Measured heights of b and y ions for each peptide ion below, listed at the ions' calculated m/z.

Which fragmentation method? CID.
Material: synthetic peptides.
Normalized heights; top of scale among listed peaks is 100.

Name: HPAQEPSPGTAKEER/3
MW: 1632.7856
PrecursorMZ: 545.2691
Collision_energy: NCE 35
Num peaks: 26
175.119 3 y1
235.119 20 b2
304.162 18 y2
367.196 2 y6 2+
374.175 3 b7 2+
433.204 4 y3
434.215 1 b4
444.233 31 y8 2+
487.749 1 y9 2+
501.736 1 b10 2+
536.275 26 y10 2+
537.254 2 b11 2+
561.299 4 y4
563.257 6 b5
600.796 2 y11 2+
632.336 4 y5
664.826 12 y12 2+
665.823 10 b13 2+
700.344 100 y13 2+
730.344 6 b14 2+
733.384 1 y6
747.342 5 b7
748.871 18 y14 2+
790.405 2 y7
887.458 7 y8
1071.543 3 y10

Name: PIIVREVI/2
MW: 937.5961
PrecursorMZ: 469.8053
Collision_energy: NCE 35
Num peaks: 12
211.144 34 b2
324.228 10 b3
354.724 11 b6 2+
404.258 63 b7 2+
423.297 3 b4
516.314 9 y4
579.398 2 b5
615.382 30 y5
708.440 7 b6
728.466 100 y6
807.509 12 b7
841.551 7 y7

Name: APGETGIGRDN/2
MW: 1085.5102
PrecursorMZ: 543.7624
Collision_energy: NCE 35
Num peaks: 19
169.097 13 b2
287.651 1 y5 2+
355.161 14 b4
366.685 3 y7 2+
404.189 4 y3
420.222 4 b9 2+
456.209 12 b5
459.717 3 y9 2+
461.210 30 y4
477.736 23 b10 2+
508.244 100 y10 2+
513.230 13 b6
574.294 10 y5
626.314 9 b7
631.316 32 y6
732.363 41 y7
839.437 4 b9
861.406 3 y8
918.428 28 y9

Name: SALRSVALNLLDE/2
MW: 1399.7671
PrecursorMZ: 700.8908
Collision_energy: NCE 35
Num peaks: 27
263.087 29 y2
343.203 2 b7 2+
376.171 21 y3
399.745 3 b8 2+
428.262 7 b4
456.767 28 b9 2+
489.255 22 y4
513.309 43 b10 2+
515.294 4 b5
565.314 3 y10 2+
569.851 33 b11 2+
603.298 54 y5
614.362 44 b6
621.856 10 y11 2+
627.364 92 b12 2+
657.375 6 y12 2+
685.399 31 b7
716.383 14 y6
787.420 20 y7
798.483 100 b8
886.488 2 y8
912.526 50 b9
973.520 7 y9
1025.610 62 b10
1129.621 2 y10
1138.694 56 b11
1253.721 4 b12

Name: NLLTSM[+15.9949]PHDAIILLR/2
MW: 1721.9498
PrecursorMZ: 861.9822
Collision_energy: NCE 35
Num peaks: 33
288.203 2 y2
341.218 9 b3
401.287 8 y3
407.263 1 y7 2+
442.266 6 b4
475.793 1 y8 2+
514.371 11 y4
524.319 5 y9 2+
529.298 3 b5
597.837 3 y10 2+
627.455 5 y5
641.353 15 y11 2+
661.842 2 b12 2+
676.333 6 b6
691.877 24 y12 2+
698.492 13 y6
748.419 32 y13 2+
773.386 3 b7
804.961 7 y14 2+
813.519 9 y7
910.445 3 b8
950.578 3 y8
1025.472 5 b9
1047.631 100 y9
1096.509 4 b10
1194.666 12 y10
1209.593 8 b11
1281.698 14 y11
1322.677 8 b12
1382.746 16 y12
1435.761 4 b13
1495.830 2 y13
1548.845 5 b14

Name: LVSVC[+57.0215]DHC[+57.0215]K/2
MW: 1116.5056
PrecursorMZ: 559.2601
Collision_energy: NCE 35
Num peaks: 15
213.160 12 b2
300.192 5 b3
307.143 11 y2
360.134 5 y5 2+
409.668 3 y6 2+
444.202 22 y3
453.184 100 y7 2+
502.718 21 y8 2+
674.318 4 b6
719.260 37 y5
811.377 9 b7
818.328 14 y6
905.360 93 y7
971.407 3 b8
1004.429 1 y8

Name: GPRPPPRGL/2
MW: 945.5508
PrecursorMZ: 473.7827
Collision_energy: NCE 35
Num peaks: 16
155.081 2 b2
189.123 2 y2
253.148 9 b5 2+
301.674 5 b6 2+
311.183 35 b3
318.695 2 y6 2+
345.224 2 y3
379.725 43 b7 2+
396.746 8 y7 2+
408.235 20 b4
442.277 9 y4
445.272 41 y8 2+
505.288 2 b5
539.330 5 y5
602.341 4 b6
636.383 100 y6

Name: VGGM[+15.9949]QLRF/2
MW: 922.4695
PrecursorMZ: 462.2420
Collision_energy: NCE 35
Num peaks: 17
157.097 8 b2
166.086 16 y1
214.119 4 b3
322.187 57 y2
355.686 10 y5 2+
361.154 14 b4
379.703 100 b7 2+
384.197 33 y6 2+
412.708 36 y7 2+
435.271 24 y3
489.213 5 b5
563.330 38 y4
602.297 19 b6
710.365 11 y5
758.398 13 b7
767.387 32 y6
824.408 52 y7

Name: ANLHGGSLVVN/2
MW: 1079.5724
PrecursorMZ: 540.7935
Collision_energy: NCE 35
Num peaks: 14
232.129 34 y2
331.198 5 y3
425.233 23 b9 2+
436.230 3 b4
444.282 2 y4
474.767 93 b10 2+
505.275 2 y10 2+
531.314 21 y5
637.305 3 b7
645.357 2 y7
750.389 10 b8
782.416 1 y8
849.458 100 b9
948.526 73 b10

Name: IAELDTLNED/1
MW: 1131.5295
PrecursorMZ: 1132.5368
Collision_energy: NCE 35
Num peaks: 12
377.130 1 y3
427.255 3 b4
490.214 2 y4
542.282 6 b5
591.262 6 y5
643.330 29 b6
706.289 5 y6
756.414 48 b7
819.373 10 y7
870.457 27 b8
948.416 10 y8
999.499 100 b9

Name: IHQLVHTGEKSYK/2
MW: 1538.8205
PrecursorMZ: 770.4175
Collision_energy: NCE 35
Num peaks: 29
251.150 40 b2
310.176 7 y2
379.209 50 b3
397.208 18 y3
475.241 3 y8 2+
492.293 23 b4
508.270 1 b9 2+
524.775 2 y9 2+
525.303 20 y4
572.317 4 b10 2+
591.361 47 b5
615.833 7 b11 2+
645.346 31 y11 2+
654.346 5 y5
697.365 28 b12 2+
711.367 29 y6
713.875 63 y12 2+
728.420 26 b6
812.415 37 y7
829.468 13 b7
886.489 4 b8
949.474 100 y8
1015.532 29 b9
1048.542 55 y9
1143.627 30 b10
1161.626 53 y10
1230.659 3 b11
1289.685 40 y11
1393.722 4 b12

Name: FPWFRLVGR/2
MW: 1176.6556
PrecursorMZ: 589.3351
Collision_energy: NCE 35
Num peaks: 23
175.119 29 y1
232.140 24 y2
245.128 24 b2
300.701 8 y5 2+
331.209 29 y3
367.692 5 b5 2+
374.235 29 y6 2+
424.234 13 b6 2+
431.208 34 b3
444.293 84 y4
467.275 100 y7 2+
473.769 18 b7 2+
502.279 29 b8 2+
515.801 97 y8 2+
578.276 47 b4
600.394 13 y5
734.377 39 b5
747.462 71 y6
847.461 18 b6
933.542 26 y7
946.530 34 b7
1003.551 97 b8
1030.594 5 y8

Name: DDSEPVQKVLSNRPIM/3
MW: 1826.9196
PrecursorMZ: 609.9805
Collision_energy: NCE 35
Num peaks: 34
231.061 9 b2
258.652 2 y4 2+
263.142 4 y2
318.093 3 b3
359.189 5 y6 2+
360.195 12 y3
415.731 11 y7 2+
447.136 17 b4
450.209 11 b8 2+
465.265 3 y8 2+
499.743 35 b9 2+
516.296 9 y4
529.313 8 y9 2+
544.189 10 b5
556.285 77 b10 2+
593.342 14 y10 2+
599.801 11 b11 2+
630.339 25 y5
643.257 5 b6
656.823 4 b12 2+
691.403 75 y12 2+
717.371 95 y6
734.873 51 b13 2+
755.924 21 y13 2+
771.316 6 b7
783.400 8 b14 2+
799.440 89 y14 2+
830.455 54 y7
839.942 100 b15 2+
856.954 1 y15 2+
899.411 10 b8
929.524 1 y8
998.479 17 b9
1111.563 2 b10